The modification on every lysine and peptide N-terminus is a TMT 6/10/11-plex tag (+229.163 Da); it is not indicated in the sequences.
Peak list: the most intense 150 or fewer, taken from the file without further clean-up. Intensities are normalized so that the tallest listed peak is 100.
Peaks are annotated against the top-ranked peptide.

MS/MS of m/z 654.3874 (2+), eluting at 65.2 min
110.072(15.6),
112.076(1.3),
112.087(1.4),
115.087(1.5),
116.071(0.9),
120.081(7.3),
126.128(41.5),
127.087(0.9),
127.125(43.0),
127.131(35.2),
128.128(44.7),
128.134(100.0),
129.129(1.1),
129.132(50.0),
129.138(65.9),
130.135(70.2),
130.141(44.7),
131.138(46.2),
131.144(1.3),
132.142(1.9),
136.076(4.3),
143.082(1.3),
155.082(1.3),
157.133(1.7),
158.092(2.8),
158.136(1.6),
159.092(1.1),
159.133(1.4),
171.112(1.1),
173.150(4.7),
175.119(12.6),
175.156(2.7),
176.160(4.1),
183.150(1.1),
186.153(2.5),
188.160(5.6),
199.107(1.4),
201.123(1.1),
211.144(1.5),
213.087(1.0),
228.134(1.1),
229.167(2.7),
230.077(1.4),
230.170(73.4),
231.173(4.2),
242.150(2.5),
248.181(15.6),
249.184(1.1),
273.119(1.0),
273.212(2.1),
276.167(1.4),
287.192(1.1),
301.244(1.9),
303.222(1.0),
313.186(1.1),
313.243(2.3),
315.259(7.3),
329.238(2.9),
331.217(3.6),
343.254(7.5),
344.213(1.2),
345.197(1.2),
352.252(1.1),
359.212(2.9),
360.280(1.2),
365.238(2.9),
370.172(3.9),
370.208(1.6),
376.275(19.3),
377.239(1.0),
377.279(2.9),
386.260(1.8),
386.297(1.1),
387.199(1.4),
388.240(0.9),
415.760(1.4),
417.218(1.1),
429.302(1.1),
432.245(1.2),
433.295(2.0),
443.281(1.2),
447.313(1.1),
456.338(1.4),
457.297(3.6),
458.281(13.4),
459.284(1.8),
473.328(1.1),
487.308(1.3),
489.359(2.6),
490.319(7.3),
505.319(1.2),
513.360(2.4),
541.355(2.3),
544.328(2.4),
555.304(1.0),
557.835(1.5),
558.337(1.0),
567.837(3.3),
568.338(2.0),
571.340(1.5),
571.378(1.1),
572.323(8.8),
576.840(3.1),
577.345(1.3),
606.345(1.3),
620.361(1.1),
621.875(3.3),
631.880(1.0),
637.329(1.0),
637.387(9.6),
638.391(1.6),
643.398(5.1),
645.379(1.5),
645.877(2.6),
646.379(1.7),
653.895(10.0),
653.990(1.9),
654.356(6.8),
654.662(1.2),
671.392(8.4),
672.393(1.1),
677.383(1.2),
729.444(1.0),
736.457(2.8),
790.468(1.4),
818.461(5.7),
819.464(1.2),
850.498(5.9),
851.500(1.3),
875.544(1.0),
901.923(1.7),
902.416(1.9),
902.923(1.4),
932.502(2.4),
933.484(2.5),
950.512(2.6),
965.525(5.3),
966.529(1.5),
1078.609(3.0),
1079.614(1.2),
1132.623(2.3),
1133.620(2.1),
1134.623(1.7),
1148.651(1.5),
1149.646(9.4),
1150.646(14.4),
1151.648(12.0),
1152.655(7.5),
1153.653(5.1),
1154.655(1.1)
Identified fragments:
reporter	128.13
whole tag	230.17
reporter	130.14
reporter	129.14
reporter	129.13
reporter	131.14
reporter	128.13
reporter	130.14
reporter	127.13
reporter	126.13
reporter	127.13
y(1)	376.28
b(2)	458.28
y(3)	637.39
b(3)	572.32
b(4)	671.39
b(1)	343.25
immonium F	120.08
y(2)	490.32
a(1)	315.26
y(5)	850.50
b(5)	818.46
y(6)	965.53
a(4)	643.40
whole tag M+1	231.17
y(1) M+1	377.28
y(4)	736.46
precursor-NH3²⁺	645.88
a(3)	544.33
b(6)	932.50
reporter M+1	132.14
b(2) M+1	459.28
precursor-NH3²⁺ M+1	646.38
y(3) M+1	638.39
y(6) M+1	966.53
precursor-H2O²⁺	645.38
a(5)	790.47
reporter	131.14
y(5) M+1	851.50
b(5) M+1	819.46
y(3)-NH3	620.36
reporter	129.13
b(4) M+1	672.39
Top hit: LDNVFNK (very strong, 99%)
Molecular formula: C54[13C]8H100N12[15N]2O16 | Calculated monoisotopic mass: 1306.7651 Da | Precursor mass error: -3.7 ppm | Share of listed intensity explained: 73% | Bond coverage: 6 of 6 | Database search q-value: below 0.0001

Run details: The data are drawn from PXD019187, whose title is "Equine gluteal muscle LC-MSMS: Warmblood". Species of origin: Equus caballus. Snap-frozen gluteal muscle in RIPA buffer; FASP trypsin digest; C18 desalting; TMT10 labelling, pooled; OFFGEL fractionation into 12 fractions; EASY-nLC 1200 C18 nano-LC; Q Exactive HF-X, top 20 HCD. Sample details: strain: Warmblood; material: gluteus medius muscle; mixed groups: myofibrillar myopathy and control horses in one TMT10 set; extract: RIPA buffer protein extract, tryptic peptides. The digestion used trypsin.